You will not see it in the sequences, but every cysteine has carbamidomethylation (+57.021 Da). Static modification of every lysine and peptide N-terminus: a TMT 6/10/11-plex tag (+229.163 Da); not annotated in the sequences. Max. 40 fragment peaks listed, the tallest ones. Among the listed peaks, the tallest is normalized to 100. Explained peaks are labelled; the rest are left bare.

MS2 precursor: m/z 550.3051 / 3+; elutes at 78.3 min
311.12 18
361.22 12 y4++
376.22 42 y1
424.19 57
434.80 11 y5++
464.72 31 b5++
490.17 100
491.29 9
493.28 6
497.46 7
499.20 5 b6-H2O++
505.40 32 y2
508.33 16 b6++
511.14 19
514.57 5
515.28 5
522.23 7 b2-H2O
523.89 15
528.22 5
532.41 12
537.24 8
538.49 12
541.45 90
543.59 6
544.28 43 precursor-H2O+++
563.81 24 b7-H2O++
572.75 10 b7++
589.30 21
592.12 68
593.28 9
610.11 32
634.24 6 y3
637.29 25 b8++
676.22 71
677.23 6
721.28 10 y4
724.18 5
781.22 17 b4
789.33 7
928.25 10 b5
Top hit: YFQIFSEEK
Probability: 99%
Modified residues: only the fixed ones | Formula: C73[13C]8H119N13[15N]2O21 | Calculated mass: 1647.8914 Da | Error: +1.3 ppm | Explained intensity: 34% | Backbone bonds with an ion: 5 of 8 | From protein: Bifunctional heparan sulfate N-deacetylase/N-sulfotransferase 1 (Ndst1, Q3UHN9) | Location: 570-578 | Organism: Mus musculus | Precursor neutral mass: 1647.893 Da | Order not fixed by the main ion series: Y1-I4

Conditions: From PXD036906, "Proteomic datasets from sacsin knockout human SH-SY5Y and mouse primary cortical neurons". The specimen is from Mus musculus. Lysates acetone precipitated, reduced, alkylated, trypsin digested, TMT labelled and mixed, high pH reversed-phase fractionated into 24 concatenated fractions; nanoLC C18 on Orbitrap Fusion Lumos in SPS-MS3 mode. Proteins were cut into peptides with trypsin. Which fragmentation method? CID. MS2 resolution: low (0.5 m/z tolerance).